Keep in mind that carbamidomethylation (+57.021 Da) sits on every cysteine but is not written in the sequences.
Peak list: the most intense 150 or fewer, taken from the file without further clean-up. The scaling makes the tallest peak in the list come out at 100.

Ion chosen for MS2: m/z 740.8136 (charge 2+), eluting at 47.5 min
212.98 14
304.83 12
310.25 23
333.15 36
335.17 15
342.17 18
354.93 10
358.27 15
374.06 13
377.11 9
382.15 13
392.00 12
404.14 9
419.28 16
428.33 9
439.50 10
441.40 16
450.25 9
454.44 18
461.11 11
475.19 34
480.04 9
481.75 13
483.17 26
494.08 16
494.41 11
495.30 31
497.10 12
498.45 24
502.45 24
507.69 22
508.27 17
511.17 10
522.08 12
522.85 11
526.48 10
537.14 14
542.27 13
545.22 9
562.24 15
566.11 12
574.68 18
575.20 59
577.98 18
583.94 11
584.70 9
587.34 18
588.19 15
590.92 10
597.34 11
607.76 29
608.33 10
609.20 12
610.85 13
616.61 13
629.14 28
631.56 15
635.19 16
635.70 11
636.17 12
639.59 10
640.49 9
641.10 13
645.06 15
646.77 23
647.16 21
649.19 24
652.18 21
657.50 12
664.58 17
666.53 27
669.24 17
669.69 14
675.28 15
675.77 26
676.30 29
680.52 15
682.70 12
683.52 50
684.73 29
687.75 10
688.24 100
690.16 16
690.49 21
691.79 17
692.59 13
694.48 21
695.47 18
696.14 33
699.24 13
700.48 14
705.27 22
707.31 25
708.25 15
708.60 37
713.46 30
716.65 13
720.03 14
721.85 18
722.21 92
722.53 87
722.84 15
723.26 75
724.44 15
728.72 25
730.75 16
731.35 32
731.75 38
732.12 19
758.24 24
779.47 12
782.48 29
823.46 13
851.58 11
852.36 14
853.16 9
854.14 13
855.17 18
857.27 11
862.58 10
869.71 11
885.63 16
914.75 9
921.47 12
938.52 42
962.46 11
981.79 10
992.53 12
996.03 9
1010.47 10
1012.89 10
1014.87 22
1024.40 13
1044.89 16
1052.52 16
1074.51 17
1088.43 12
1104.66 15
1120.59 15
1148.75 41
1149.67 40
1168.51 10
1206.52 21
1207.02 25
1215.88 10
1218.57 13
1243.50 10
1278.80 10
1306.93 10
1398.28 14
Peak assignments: [(310.25, "y2"), (575.20, "y10^2+"), (629.14, "b6"), (683.52, "y12^2+"), (723.26, "y6"), (724.44, "y6 isotope"), (731.75, "precursor-18^2+"), (758.24, "b7"), (852.36, "y7"), (853.16, "y7 isotope"), (855.17, "b8"), (1052.52, "y9")]
Proposed peptide: DSEPAEEPQGMYK
ID confidence: 99%
Mods: none
Error: -4.1 ppm
Matched intensity: 13%
Bonds covered: 7 of 12
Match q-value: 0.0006
Neutral mass: 1479.613 Da
Order taken from the database: S2-E3, A5-E6, Q9-M11, Y12-K13

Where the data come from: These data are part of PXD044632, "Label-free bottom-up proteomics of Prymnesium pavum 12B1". The sample material stems from Prymnesium parvum. Sample details: strain: 12B1; material: lyophilized cell pellet; extract: tryptic peptides (urea/SDS lysate). Protein digestion was performed with trypsin. The mass spectrometer used was Orbitrap Fusion, with CID as the fragmentation method. Fragments were measured at unit resolution, so match them within 0.5 m/z.